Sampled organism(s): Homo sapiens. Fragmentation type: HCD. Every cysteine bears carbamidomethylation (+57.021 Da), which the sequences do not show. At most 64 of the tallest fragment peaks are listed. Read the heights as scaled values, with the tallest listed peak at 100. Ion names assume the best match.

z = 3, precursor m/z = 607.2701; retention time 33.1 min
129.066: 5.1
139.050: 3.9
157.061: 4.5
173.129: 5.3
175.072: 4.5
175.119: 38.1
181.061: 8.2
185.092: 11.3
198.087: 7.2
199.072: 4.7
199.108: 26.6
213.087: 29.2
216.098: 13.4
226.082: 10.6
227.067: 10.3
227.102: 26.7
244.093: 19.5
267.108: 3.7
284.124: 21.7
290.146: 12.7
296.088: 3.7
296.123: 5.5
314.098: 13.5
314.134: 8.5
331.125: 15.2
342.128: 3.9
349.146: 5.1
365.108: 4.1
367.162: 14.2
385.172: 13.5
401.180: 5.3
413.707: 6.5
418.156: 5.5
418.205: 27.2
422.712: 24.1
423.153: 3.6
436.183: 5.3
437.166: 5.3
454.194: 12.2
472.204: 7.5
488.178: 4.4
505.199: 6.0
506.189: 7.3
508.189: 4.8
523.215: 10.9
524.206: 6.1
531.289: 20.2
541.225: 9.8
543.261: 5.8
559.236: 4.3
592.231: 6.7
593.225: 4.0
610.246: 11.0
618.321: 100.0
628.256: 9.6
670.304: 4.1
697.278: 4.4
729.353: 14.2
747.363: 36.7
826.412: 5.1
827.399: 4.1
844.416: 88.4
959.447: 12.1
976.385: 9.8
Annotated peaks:
175.119 → y_1 +R
290.146 → y_2 +D
418.205 → y_3 +Q
531.289 → y_4 +L
618.321 → y_5 +S
747.363 → y_6 +E
844.416 → y_7 +P
422.712 → y_7²⁺
959.447 → y_8 +D
213.087 → b_2 +PN[Deamidated]
284.124 → b_3 +A
385.172 → b_4 +T
472.204 → b_5 +S
559.236 → b_6 +S
976.385 → b_10
401.180 → y_3-NH3
729.353 → y_6-H2O
826.412 → y_7-H2O
413.707 → y_7-H2O²⁺
367.162 → b_4-H2O
454.194 → b_5-H2O
541.225 → b_6-H2O
628.256 → b_7-H2O
185.092 → a_2
157.061 → internal SS-H2O
175.072 → internal SS
198.087 → internal SQ-H2O
199.108 → internal PE-CO
216.098 → internal SQ
227.102 → internal PE
244.093 → internal QD
296.123 → internal PES-H2O
314.134 → internal PES
331.125 → internal SQD
342.128 → internal DPE
418.156 → internal SSQD
670.304 → internal PESLQD
Best match: PN[Deamidated]ATSSSSQDPESLQDR
Match confidence: very high
Share of listed intensity explained: 80%
Cleavages seen: 13 of 16
Stretches of unproven order: P1-N2, S7-Q9